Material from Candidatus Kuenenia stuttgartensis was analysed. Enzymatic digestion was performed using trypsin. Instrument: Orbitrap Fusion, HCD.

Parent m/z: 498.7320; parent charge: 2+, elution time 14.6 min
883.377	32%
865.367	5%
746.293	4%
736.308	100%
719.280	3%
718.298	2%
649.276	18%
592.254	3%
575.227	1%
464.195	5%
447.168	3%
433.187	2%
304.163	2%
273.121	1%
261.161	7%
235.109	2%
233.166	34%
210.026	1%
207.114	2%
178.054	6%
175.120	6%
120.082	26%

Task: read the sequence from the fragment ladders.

From precursor m/z 498.7320 and charge 2+, the neutral mass comes to 995.449 Da.

y ladder, read from the C-terminal end, beginning with water plus a proton (19.018):
y1 175.120: +156.102 = R
y2 304.163: +129.043 = E
y3 464.195: +160.032 = C(+57.02)
y4 592.254: +128.059 = Q
y5 649.276: +57.022 = G
y6 736.308: +87.032 = S
y7 883.377: +147.069 = F
From the last y ion to the whole peptide (MH+): 113.08 = L/I

The peptide comes out as IFSGQC(cam)ER, calculated mass 995.449 Da. Telling L from I takes more than these masses.

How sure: firm, 99%
Peak labels: 120.082 imm(F) | 175.120 y1 | 207.114 int(FS-CO) | 233.166 a2 | 235.109 int(FS) | 261.161 b2 | 273.121 int(SGQ) | 304.163 y2 | 433.187 y7-H2O^2+ | 447.168 y3-NH3 | 464.195 y3 | 575.227 y4-NH3 | 592.254 y4 | 649.276 y5 | 718.298 y6-H2O | 719.280 y6-NH3 | 736.308 y6 | 865.367 y7-H2O | 883.377 y7